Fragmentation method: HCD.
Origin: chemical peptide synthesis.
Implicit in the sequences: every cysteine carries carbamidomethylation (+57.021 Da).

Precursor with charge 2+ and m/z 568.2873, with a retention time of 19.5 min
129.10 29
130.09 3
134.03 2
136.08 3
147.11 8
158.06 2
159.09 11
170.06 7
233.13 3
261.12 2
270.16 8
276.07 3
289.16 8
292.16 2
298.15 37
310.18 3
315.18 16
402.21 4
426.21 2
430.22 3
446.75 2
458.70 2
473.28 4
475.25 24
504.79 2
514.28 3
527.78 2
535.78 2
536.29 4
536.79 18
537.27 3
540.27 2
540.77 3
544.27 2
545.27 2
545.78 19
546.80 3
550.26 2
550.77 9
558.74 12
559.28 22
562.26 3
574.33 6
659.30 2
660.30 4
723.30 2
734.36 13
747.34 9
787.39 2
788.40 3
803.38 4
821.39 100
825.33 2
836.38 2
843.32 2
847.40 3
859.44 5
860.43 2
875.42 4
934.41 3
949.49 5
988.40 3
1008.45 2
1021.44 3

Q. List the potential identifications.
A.
- WKSCTAIGGR (confidence 99%)

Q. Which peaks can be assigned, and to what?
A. imm. W 159.09; y3+ 289.16; b2-NH3+ 298.15; b2+ 315.18; b3+ 402.21; y5+ 473.28; y9++ 475.25; p-H2O++ 559.28; y6+ 574.33; y7+ 734.36; y8-H2O+ 803.38; y8+ 821.39; b7+ 847.40; y9+ 949.49

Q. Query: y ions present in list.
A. y3, y5, y6, y7, y8 and y9.

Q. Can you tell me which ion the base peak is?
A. m/z 821.39 is y8+: the last 8 residues (SCTAIGGR), charge 1+.